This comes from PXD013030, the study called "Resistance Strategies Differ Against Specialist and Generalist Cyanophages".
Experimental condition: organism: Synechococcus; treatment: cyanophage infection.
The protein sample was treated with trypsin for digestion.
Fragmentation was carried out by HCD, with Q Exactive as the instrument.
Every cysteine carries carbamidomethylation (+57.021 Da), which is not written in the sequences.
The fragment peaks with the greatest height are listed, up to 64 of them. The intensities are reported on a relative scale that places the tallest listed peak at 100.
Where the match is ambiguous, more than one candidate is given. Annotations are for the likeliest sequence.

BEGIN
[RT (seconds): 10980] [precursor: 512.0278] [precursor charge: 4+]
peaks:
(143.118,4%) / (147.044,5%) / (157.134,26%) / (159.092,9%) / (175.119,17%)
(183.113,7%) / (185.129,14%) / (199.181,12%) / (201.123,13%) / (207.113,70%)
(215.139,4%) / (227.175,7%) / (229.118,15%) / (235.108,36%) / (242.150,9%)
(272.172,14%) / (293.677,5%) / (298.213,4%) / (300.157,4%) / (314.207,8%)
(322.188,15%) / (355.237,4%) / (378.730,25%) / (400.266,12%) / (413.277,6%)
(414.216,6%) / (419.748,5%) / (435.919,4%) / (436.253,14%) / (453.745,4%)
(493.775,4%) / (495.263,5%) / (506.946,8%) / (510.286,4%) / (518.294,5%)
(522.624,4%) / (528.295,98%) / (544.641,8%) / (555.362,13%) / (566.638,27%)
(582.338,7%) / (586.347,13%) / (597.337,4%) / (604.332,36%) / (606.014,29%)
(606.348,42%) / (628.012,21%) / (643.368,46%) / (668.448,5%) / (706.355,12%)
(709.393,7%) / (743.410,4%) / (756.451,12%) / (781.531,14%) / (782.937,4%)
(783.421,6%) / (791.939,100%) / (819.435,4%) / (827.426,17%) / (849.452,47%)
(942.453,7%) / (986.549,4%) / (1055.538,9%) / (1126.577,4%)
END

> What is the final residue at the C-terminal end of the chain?
Arginine, i.e. R.

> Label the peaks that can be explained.
157.134 -> int AI-28, 159.092 -> immonium W, 175.119 -> y(1), 185.129 -> int AI, 201.123 -> int ID-28, 207.113 -> a(2), 229.118 -> int ID, 235.108 -> b(2), 272.172 -> y(2), 293.677 -> y(4)^2, 300.157 -> int AID, 322.188 -> y(5)^2, 378.730 -> y(6)^2, 400.266 -> y(3), 493.775 -> y(8)^2, 528.295 -> y(13)^3, 566.638 -> y(14)^3, 586.347 -> y(4), 597.337 -> int PTRIE, 604.332 -> y(15)^3, 628.012 -> y(16)^3, 643.368 -> y(5), 743.410 -> y(12)^2, 756.451 -> y(6), 782.937 -> y(13)-18^2, 783.421 -> y(13)-17^2, 791.939 -> y(13)^2, 849.452 -> y(14)^2, 986.549 -> y(8)

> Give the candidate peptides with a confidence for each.
YAIDPTRIETELGWKPR
Match probability: 0.99

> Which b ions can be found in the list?
b2.

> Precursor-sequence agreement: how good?
Calc. m/z 512.0258, error +3.9 ppm.